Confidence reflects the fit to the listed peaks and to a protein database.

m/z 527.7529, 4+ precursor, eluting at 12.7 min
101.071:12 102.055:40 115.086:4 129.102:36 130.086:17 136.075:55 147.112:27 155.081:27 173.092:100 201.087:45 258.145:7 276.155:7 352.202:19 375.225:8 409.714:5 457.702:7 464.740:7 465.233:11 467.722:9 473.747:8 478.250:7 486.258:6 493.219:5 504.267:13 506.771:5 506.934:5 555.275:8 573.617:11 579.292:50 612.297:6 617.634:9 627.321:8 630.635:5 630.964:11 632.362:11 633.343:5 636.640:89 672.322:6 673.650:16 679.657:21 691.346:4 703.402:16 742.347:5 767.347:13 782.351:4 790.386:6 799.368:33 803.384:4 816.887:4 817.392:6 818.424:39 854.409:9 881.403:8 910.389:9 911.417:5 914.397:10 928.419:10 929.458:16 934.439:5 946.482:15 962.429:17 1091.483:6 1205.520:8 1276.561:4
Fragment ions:
147.11 → y1
276.16 → y2
375.23 → y3
504.27 → y4
632.36 → y5
703.40 → y6
352.20 → y6^2+
818.42 → y7
409.71 → y7^2+
946.48 → y8
473.75 → y8^2+
555.28 → y9^2+
612.30 → y11^2+
579.29 → y15^3+
617.63 → y16^3+
636.64 → y17^3+
679.66 → y18^3+
201.09 → b2
129.10 → y1-H2O
130.09 → y1-NH3
258.15 → y2-H2O
486.26 → y4-H2O
929.46 → y8-NH3
464.74 → y8-H2O^2+
465.23 → y8-NH3^2+
803.38 → y14-NH3^2+
173.09 → a2
101.07 → imm(Q)
102.06 → imm(E)
136.08 → imm(Y)
Possible identities:
- AEGDLRENGGYQDAKEVEK (0.99)
Calculated mass: 2106.9818 Da
Intensity explained: 70%
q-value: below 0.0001
Protein match: GreA/GreB family elongation factor (Amuc_0531, B2UNZ9)
Taxon: Akkermansia muciniphila
Residues whose order the peaks leave open: L5-N8

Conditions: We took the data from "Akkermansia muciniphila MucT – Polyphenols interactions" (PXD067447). Organism: Akkermansia muciniphila ATCC BAA-835. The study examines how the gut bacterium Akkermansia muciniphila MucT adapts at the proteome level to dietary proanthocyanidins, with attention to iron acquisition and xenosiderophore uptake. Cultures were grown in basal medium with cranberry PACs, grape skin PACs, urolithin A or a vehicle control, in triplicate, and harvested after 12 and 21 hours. The sample: strain: MucT (ATCC BAA-835); material: cells; medium: basal medium; treatment: vehicle control; time: 21 h. Protein cleavage by trypsin. Which instrument and fragmentation? Orbitrap Exploris 480 and HCD.